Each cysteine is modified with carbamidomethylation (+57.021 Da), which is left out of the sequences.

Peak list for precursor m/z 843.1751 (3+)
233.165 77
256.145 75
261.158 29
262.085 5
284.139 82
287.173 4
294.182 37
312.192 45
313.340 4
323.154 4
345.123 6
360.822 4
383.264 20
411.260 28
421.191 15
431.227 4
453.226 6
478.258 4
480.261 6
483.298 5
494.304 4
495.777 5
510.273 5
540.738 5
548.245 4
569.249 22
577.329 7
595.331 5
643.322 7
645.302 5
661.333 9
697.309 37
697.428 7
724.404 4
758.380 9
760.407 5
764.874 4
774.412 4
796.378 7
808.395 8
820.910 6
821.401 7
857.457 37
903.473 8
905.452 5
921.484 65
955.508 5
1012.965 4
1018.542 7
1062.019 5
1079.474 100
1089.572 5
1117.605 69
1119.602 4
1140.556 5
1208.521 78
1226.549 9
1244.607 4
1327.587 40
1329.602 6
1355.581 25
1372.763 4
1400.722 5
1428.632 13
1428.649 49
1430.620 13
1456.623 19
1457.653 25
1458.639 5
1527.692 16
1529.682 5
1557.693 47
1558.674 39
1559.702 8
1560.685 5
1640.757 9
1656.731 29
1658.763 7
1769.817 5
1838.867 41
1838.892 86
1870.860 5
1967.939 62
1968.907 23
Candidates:
#1 LPLRFILLVFLLAITESYLHR (60%)
Observed mass: 2526.503 Da
Fragment matches: 1018.542: y8 | 453.226: y7++ | 905.452: y7 | 1089.572: y9

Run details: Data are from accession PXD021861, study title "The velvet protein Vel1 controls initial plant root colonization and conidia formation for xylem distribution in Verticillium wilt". The sample was obtained from Verticillium dahliae JR2. Proteolytic enzyme: trypsin. Spectra from Q Exactive HF. Fragment peaks have been charge-reduced to 1+ wherever their charge could be determined.